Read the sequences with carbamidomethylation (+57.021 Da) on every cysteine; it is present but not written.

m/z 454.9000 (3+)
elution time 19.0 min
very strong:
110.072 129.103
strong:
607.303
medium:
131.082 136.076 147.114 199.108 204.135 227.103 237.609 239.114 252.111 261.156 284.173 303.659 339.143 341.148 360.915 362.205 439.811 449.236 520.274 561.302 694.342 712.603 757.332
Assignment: IKPENSSSASTGGK
Match probability: 99%
Molecular formula: C55H95N17O23
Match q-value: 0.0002
Protein match: Cytospin-A (SPECC1L, Q69YQ0)
Residues: 26-39
Taxon: Homo sapiens
Neutral mass: 1361.678 Da
Order not fixed by the main ion series: I1-S6
Identified fragments:
129.10  y1-H2O
131.08  y3²⁺
147.11  y1
204.14  y2
261.16  y3
341.15  internal PEN
362.21  y4
449.24  y5
520.27  y6
607.30  y7
694.34  y8

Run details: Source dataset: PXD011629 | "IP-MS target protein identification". Monoclonal antibodies were used to immunoprecipitate their target proteins from cell culture extracts, maize or zebrafish tissue lysates. The specific bands, identified by comparison with a negative antibody control on SDS-PAGE and Western blot, were excised and analysed by LC-MS/MS to identify the antigen. Sample details: material: SDS-PAGE gel band of immunoprecipitate; treatment: immunoprecipitation with monoclonal antibody; extract: antibody pull-down, in-gel digest. enzyme=trypsin. Peptides were fragmented with HCD.